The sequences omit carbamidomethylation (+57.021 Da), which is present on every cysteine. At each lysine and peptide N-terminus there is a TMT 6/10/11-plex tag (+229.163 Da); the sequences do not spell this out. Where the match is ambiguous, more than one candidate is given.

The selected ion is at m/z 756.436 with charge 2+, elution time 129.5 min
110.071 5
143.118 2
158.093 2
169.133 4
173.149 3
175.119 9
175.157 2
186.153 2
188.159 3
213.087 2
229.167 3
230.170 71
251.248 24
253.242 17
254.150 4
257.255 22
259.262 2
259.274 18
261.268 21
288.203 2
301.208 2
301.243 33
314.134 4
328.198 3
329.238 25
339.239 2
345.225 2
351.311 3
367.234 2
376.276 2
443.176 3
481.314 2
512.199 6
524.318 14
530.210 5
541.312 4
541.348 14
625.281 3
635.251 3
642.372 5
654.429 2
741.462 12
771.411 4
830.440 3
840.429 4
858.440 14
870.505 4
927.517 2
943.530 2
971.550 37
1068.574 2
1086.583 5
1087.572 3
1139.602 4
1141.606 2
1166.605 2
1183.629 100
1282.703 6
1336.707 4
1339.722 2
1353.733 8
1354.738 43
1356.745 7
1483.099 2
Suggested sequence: VPDTESIPVGLR
Estimated probability: 99%
Monoisotopic mass: 1510.8558 Da; Bond coverage: 11 of 11
Ions assigned:
| m/z | ion |
|---|---|
| 1183.629 | y11 |
| 230.170 | intact tag |
| 971.550 | y9 |
| 301.243 | a1 |
| 329.238 | b1 |
| 524.318 | y5-NH3 |
| 541.348 | y5 |
| 858.440 | b6 |
| 741.462 | y7 |
| 175.119 | y1 |
| 530.210 | int PDTES |
| 1086.583 | y10 |
| 642.372 | b4 |
| 840.429 | b6-H2O |
| 254.150 | int PVG |
| 870.505 | y8 |
| 771.411 | b5 |
| 314.134 | int PDT |
| 443.176 | int PDTE |
| 328.198 | y3-NH3 |
| 830.440 | a6 |
| 367.234 | int IPVG |
| 158.093 | y1-NH3 |
| 654.429 | y6 |
| 288.203 | y2 |
| 213.087 | int PD |
| 1166.605 | y11-NH3 |
| 1068.574 | b8 |
| 345.225 | y3 |

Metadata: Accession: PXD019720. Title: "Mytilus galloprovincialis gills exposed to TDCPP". Origin (species): Mytilus galloprovincialis. Conditions of this sample: run type: fraction series; material: gills; mixed conditions: control, solvent control (acetone) and TDCPP 10 µg/L at 7 and 28 days; extract: high pH reversed-phase peptide fraction; fraction: fraction 4. The peptides come from proteins digested with trypsin. Instrument for these spectra: LTQ Orbitrap Elite.